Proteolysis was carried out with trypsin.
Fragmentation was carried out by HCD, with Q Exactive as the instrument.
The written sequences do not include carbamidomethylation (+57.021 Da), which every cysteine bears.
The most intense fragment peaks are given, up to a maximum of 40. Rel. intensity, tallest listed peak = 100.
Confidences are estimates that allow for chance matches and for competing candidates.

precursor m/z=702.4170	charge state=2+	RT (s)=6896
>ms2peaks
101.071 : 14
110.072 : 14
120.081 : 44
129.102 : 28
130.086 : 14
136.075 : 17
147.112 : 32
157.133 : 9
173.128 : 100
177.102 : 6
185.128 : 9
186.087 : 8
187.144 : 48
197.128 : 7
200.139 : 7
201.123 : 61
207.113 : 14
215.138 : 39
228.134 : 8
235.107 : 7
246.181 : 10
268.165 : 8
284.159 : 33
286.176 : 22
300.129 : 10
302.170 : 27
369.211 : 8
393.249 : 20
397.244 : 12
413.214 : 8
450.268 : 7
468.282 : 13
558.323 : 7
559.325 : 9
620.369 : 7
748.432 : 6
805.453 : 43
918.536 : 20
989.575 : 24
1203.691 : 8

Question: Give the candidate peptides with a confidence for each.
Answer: TVTLALGQNIFVK
Confidence: very strong

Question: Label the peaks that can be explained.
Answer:
* 101.071 = immonium Q
* 120.081 = immonium F
* 129.102 = y1-H2O
* 130.086 = y1-NH3
* 147.112 = y1
* 157.133 = int LA-CO
* 173.128 = a2
* 185.128 = int LA
* 186.087 = int GQ
* 187.144 = int TL-CO
* 197.128 = int TL-H2O
* 200.139 = int NI-CO
* 201.123 = b2
* 215.138 = int TL
* 228.134 = int NI
* 246.181 = y2
* 268.165 = int TLA-H2O
* 284.159 = b3-H2O
* 286.176 = int TLA
* 300.129 = int GQN
* 302.170 = b3
* 393.249 = y3
* 397.244 = b4-H2O
* 413.214 = int LGQN
* 468.282 = b5-H2O
* 620.369 = y5
* 748.432 = y6
* 805.453 = y7
* 918.536 = y8
* 989.575 = y9